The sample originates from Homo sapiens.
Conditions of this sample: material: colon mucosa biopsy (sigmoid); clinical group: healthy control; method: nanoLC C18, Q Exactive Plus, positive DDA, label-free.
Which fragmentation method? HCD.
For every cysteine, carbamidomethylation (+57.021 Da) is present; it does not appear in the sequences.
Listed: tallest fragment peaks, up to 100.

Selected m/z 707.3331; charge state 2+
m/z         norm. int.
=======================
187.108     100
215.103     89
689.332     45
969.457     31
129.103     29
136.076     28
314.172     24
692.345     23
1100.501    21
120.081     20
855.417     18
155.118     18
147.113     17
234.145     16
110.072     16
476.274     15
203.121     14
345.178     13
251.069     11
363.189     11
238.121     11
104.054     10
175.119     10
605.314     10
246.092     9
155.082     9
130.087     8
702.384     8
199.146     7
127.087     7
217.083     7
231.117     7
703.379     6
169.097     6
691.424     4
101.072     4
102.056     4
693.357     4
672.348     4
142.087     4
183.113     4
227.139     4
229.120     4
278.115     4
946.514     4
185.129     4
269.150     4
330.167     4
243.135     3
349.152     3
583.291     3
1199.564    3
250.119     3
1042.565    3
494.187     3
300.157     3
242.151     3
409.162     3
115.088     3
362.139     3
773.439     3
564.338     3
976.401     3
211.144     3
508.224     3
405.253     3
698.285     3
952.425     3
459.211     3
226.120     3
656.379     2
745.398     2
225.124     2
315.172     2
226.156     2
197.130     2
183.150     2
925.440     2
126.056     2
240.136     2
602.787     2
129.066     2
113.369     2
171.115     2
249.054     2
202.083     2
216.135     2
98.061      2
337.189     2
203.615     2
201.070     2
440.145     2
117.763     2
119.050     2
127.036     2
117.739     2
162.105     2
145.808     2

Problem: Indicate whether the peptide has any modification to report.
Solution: Yes. Modification(s): deamidation on N1.

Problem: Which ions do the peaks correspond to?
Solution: y1 147.11; y2 234.15; y3 363.19; y4 476.27; y5 605.31; y6 692.35; y7 855.42; y8 969.46; y9 1100.50; y10 1199.56; b2 215.10; b3 314.17; y1-H2O 129.10; y1-NH3 130.09; y2-H2O 216.14; y3-H2O 345.18; y8-NH3 952.43; a2 187.11; VV internal 199.15; VM-CO internal 203.12; SE internal 217.08; EI-H2O internal 225.12; VM internal 231.12; EI internal 243.14; MN internal 246.09; NY-CO internal 250.12; NY internal 278.12; SEI internal 330.17; SEIE internal 459.21; NYSE internal 494.19; VMNY internal 508.22; imm. E 102.06; imm. M 104.05; imm. Y 136.08

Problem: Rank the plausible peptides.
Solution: N[Deamidated]VVMNYSEIESK (confident)